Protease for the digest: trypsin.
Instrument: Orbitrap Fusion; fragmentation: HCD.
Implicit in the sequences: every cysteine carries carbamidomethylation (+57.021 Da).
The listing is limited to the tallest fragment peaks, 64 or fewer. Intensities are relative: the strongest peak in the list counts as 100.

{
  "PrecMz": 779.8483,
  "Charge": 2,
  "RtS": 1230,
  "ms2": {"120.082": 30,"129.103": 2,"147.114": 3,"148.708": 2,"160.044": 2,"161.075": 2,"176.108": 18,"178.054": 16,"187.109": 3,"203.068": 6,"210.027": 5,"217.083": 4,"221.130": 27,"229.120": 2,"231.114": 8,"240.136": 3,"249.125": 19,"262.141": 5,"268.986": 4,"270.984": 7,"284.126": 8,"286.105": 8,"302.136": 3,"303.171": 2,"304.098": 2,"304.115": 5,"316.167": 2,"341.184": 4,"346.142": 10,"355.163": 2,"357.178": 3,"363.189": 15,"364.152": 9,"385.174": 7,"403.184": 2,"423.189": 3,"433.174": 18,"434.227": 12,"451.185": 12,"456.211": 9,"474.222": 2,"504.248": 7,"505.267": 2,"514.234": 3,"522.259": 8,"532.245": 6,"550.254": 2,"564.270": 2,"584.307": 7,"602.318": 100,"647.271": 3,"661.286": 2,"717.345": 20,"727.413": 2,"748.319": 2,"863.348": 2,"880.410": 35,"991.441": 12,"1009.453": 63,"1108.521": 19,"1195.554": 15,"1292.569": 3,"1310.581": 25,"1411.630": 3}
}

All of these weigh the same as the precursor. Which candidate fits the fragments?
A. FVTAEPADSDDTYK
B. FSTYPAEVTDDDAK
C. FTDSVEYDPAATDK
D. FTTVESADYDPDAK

Chosen: C (FTDSVEYDPAATDK). Matched b and y ions per candidate: 2 for A, 2 for B, 17 for C and 4 for D.

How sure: 0.99
Annotated peaks: 147.114 = y_1, 262.141 = y_2, 363.189 = y_3, 434.227 = y_4, 505.267 = y_5, 602.318 = y_6, 717.345 = y_7, 880.410 = y_8, 1009.453 = y_9, 1108.521 = y_10, 1195.554 = y_11, 1310.581 = y_12, 1411.630 = y_13, 249.125 = b_2, 364.152 = b_3, 451.185 = b_4, 550.254 = b_5, 129.103 = y_1-H2O, 584.307 = y_6-H2O, 991.441 = y_9-H2O, 1292.569 = y_12-H2O, 231.114 = b_2-H2O, 346.142 = b_3-H2O, 433.174 = b_4-H2O, 532.245 = b_5-H2O, 661.286 = b_6-H2O, 221.130 = a_2, 423.189 = a_4, 522.259 = a_5, 187.109 = internal-SV, 203.068 = internal-DS, 217.083 = internal-TD, 229.120 = internal-VE, 240.136 = internal-PAA, 284.126 = internal-DPA, 286.105 = internal-TDS-H2O, 302.136 = internal-DSV, 304.115 = internal-TDS, 341.184 = internal-PAAT, 355.163 = internal-DPAA, 403.184 = internal-TDSV, 456.211 = internal-PAATD, 120.082 = imm. F